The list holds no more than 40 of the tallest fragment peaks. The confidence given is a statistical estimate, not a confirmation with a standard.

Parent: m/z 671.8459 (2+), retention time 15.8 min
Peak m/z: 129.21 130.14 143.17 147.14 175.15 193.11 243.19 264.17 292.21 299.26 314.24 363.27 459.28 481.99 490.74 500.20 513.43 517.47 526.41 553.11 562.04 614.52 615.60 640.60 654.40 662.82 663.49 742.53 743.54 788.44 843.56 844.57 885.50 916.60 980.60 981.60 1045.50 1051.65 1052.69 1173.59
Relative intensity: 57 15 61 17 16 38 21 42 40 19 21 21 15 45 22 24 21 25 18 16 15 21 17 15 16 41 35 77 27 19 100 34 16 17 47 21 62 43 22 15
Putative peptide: [Carbamidomethyl]-YAAHTGATPIAGR - 85%
Share of listed intensity explained: 64%
Cleavages seen: 8 of 12
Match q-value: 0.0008
From protein: Small ribosomal subunit protein uS2 (A0A913XE13)
Protein's organism: Exaiptasia diaphana
Peak identities: y9 = 843.56; y8 = 742.53; y10 = 980.60; y10-H2O++ = 481.99; y11 = 1051.65; a2 = 264.17; prec-H2O++ = 662.82; b2 = 292.21; a1 = 193.11; y9 iso1 = 844.57; y8 iso1 = 743.54; y11-H2O++ = 517.47; b4 = 500.20; y10++ = 490.74; y11 iso1 = 1052.69; y10 iso1 = 981.60; y5 = 513.43; y6 = 614.52; b3 = 363.27; y11++ = 526.41; y1 = 175.15; y12-H2O++ = 553.11; y12++ = 562.04

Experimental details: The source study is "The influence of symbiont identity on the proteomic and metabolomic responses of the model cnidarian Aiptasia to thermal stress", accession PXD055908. Derived from Exaiptasia diaphana. Recorded for this sample: material: host tissue fraction (symbionts removed). Cleavage enzyme: trypsin. MS instrument: Orbitrap Fusion Lumos | fragmentation: HCD. Fragments were measured at unit resolution, so match them within 0.5 m/z.